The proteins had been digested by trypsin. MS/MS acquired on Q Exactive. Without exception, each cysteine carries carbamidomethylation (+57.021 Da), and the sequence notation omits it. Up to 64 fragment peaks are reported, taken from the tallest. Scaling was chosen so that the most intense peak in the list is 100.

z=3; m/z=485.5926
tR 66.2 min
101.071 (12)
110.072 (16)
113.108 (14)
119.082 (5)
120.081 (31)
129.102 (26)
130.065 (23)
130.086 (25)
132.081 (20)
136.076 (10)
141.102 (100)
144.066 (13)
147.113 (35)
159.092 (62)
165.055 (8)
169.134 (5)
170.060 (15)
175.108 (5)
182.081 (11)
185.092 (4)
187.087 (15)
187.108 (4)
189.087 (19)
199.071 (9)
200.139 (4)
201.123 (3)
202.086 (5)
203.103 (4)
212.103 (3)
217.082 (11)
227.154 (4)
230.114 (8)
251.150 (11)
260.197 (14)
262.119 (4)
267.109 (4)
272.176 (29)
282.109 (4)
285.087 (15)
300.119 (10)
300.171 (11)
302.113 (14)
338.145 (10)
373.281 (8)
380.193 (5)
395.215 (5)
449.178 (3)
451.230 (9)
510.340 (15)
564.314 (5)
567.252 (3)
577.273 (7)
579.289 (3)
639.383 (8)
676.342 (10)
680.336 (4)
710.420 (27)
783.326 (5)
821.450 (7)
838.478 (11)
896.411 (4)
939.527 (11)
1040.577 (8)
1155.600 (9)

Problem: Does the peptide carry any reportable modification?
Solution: No modification to report.

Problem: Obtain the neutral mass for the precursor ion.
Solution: Applying (m/z − 1.00728) × 3 yields 1453.756 Da.

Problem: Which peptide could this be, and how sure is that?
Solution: IWDTTQAEHLLK
Confidence: 0.98
Alternative assignments: none

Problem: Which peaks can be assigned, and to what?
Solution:
imm(W)	159.092
y(1)	147.113
a(2)	272.176
y(6)	710.420
y(1)-H2O	129.102
y(1)-NH3	130.086
imm(H)	110.072
y(4)	510.340
y(2)	260.197
imm(Q)	101.071
b(2)	300.171
y(8)	939.527
y(7)	838.478
internal-AEH	338.145
y(10)	1155.600
internal-AEHL	451.230
y(5)	639.383
y(3)	373.281
y(9)	1040.577
y(7)-NH3	821.450
internal-EHL	380.193

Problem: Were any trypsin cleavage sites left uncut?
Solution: The peptide contains none.

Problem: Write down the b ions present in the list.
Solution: b2.

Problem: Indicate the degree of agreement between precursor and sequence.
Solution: We calculate m/z 485.5928, so the error is -0.4 ppm.